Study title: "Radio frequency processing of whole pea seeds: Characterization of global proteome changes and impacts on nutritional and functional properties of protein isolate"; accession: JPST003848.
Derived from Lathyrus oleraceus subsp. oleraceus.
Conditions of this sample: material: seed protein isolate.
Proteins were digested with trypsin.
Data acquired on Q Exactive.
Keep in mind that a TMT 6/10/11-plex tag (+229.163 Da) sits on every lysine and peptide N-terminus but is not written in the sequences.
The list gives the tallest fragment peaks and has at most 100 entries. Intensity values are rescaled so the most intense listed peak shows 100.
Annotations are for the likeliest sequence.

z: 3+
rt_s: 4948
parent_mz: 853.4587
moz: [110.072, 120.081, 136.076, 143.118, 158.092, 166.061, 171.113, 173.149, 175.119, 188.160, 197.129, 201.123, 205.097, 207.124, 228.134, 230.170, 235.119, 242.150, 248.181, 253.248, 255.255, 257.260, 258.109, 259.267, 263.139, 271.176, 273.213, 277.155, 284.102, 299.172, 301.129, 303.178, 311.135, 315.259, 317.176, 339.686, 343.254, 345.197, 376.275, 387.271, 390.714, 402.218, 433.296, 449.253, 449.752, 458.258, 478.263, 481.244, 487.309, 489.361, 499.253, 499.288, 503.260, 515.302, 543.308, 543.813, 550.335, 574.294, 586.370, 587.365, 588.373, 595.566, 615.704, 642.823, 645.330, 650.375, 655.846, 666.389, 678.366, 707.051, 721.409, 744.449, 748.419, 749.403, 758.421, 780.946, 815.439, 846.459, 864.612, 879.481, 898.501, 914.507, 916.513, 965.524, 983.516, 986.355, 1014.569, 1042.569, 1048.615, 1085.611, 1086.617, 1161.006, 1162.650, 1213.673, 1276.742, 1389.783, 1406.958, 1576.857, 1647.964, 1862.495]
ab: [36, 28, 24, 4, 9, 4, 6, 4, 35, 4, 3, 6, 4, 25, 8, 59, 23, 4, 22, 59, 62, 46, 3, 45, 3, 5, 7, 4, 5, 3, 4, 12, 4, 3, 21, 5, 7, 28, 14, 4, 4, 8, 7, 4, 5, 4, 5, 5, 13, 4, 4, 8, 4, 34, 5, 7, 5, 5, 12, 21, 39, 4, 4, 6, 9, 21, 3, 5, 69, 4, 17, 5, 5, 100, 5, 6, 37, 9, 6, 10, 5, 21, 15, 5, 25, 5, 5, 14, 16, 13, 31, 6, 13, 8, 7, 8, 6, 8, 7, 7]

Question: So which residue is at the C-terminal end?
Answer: Arginine, i.e. R.

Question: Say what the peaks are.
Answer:
b5: 749.403
b4: 678.366
intact tag: 230.170
immonium H: 110.072
y1: 175.119
b3: 515.302
b1: 345.197
b7: 983.516
immonium Y: 136.076
a4: 650.375
a5: 721.409
y9: 1048.615
a3: 487.309
y10: 1162.650
b6: 846.459
y1-NH3: 158.092
b2: 402.218
y12: 1389.783
y2-NH3: 271.176
y4: 550.335
y3: 387.271
internal INA: 299.172

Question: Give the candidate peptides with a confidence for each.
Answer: N(deam)GIYAPHWNINANSLLYVIR
How sure: firm, 99%

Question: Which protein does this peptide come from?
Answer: Legumin B (LEGB, P14594, Pisum sativum), residues 218 to 237; the same sequence is also encoded elsewhere (other genes: 7).

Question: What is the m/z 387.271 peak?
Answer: The identity of the m/z 387.271 peak is y3: the last 3 residues (VIR), charge 1+.

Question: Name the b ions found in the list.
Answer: b1, b2, b3, b4, b5, b6 and b7.